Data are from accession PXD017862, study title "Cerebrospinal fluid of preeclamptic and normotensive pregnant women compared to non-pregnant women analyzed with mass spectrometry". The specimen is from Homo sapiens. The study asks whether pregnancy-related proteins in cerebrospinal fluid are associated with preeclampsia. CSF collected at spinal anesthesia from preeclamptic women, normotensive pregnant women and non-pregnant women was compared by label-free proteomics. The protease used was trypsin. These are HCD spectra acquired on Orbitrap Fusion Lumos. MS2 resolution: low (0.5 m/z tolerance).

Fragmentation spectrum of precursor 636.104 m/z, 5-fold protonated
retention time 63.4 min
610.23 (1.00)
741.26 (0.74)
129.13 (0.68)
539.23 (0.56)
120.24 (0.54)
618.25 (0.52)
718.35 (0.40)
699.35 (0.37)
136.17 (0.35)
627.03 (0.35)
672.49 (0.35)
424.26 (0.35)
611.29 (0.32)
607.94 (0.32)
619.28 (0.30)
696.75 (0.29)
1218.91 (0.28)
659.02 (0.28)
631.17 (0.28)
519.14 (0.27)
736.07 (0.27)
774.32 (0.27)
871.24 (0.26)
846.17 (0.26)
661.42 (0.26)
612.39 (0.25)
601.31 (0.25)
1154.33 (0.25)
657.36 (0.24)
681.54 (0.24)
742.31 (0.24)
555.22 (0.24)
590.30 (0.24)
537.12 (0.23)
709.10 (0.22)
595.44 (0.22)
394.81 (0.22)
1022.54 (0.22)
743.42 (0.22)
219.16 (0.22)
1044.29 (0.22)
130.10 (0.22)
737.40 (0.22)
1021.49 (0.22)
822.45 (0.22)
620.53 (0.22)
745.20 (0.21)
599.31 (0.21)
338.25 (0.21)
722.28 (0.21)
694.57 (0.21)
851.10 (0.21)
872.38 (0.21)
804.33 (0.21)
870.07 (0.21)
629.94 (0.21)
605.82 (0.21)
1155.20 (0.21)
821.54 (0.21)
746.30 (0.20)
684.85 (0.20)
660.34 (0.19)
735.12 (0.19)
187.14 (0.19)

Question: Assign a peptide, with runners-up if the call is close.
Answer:
- SLHTLFGDKLCTVATLRETYGEMADCCAK (high)

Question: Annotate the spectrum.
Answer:
mz,ion
120.24,imm(F)
129.13,y1-H2O
136.17,imm(Y)
338.25,b3
424.26,y4
539.23,y5
610.23,y6
611.29,y6 M+1
659.02,b12++
699.35,b6
735.12,b14-H2O++
741.26,y7
742.31,y7 M+1
846.17,y15++
851.10,b16++
1044.29,b19++
1154.33,b21++
1218.91,b22++

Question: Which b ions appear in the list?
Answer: b3, b6, b12, b16, b19, b21 and b22.